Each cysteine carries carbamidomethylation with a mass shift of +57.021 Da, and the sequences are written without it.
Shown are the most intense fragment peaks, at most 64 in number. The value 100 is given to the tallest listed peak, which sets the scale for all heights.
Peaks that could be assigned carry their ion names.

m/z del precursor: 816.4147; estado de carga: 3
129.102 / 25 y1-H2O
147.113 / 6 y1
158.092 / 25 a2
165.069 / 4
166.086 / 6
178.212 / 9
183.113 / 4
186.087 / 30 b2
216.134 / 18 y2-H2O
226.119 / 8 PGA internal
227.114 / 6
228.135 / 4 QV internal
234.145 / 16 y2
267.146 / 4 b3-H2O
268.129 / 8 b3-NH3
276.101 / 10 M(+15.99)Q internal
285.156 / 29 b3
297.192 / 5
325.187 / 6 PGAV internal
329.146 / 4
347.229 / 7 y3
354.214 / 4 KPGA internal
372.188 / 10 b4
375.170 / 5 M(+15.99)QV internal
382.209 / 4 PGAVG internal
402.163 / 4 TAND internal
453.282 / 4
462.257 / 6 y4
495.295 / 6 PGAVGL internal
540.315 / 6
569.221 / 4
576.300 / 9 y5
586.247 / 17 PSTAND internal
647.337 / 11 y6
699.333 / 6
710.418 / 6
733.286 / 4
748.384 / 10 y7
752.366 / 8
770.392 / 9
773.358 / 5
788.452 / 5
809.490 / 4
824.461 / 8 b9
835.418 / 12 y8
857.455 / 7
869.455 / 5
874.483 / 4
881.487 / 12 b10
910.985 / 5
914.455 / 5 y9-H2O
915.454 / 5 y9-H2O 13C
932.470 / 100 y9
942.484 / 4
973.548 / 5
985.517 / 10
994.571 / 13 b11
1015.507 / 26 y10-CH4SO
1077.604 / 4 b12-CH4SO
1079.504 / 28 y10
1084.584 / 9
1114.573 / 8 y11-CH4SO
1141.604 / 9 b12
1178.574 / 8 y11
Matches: {"NAVSKPGAVGLM(+15.99)QVM(+15.99)PSTANDISK": "99%"}
PTMs: oxidation on M12 and oxidation on M15
Chemical formula: C102H175N29O36S2
Calculated monoisotopic mass: 2446.2196 Da

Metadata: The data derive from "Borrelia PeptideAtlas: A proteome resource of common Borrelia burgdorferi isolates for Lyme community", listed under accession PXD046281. Sample species: Borreliella burgdorferi. The sample: run type: fraction series; strain: B31-5A4; extract: total proteome, high pH reversed-phase fractionation; fraction: fraction 11.